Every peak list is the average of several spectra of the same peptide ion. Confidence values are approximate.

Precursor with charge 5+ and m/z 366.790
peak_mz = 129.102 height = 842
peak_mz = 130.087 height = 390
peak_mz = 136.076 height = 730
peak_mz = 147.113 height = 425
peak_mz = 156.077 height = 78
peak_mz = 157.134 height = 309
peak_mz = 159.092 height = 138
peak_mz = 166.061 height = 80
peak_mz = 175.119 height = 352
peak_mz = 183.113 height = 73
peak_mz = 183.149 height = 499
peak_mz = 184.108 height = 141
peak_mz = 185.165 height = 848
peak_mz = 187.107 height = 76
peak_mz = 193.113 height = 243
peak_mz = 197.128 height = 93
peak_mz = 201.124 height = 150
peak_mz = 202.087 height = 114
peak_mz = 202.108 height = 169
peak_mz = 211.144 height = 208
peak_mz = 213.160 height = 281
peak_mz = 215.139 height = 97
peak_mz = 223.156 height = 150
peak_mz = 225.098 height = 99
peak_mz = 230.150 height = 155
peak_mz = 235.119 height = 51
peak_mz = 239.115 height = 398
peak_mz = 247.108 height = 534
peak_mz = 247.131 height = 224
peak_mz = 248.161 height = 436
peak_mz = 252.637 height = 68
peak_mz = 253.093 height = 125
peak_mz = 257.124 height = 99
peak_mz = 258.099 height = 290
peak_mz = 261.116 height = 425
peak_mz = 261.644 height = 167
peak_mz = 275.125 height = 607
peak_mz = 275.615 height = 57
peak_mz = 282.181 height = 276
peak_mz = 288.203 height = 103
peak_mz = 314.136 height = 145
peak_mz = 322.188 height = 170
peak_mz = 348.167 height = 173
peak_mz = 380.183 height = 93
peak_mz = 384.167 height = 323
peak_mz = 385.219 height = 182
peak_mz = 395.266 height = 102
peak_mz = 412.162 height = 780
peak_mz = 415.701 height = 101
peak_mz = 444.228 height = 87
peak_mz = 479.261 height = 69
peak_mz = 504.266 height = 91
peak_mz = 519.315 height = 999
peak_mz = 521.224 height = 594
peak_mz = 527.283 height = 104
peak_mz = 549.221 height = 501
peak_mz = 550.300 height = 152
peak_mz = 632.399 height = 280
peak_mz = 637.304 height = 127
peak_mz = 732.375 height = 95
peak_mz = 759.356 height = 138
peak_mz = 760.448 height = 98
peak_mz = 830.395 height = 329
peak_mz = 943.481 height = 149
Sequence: Q(pyro)YHHPLAIHLDHHTK (prob. 99%)
Intensity explained: 51%; Bond coverage: 10 of 14; Protein: D-tagatose-1,6-bisphosphate aldolase subunit GatY (gatY, P0C8J6); Residues: 72-86; Protein's organism: Escherichia coli; Residues the ladder does not order: Q1-H3, P5-L6, H9-L10
Identified fragments: 129.10 is y1-H2O, 130.09 is y1-NH3, 136.08 is immonium Y, 147.11 is y1, 184.11 is y3-H2O++, 193.11 is y3++, 230.15 is y2-H2O, 247.11 is a2, 248.16 is y2, 252.64 is y4-H2O++, 261.64 is y4++, 282.18 is int PLA, 322.19 is int AIH, 380.18 is b6++, 384.17 is a3, 385.22 is y3, 395.27 is int PLAI, 412.16 is b3, 415.70 is b7++, 444.23 is y7++, 479.26 is int IHLD, 504.27 is y4-H2O, 521.22 is a4, 527.28 is y9-H2O++, 549.22 is b4, 637.30 is y5, 732.38 is y6-H2O, 759.36 is b6, 830.40 is b7, 943.48 is b8

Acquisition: The origin of the sample is Escherichia coli. Fragmentation mode: HCD.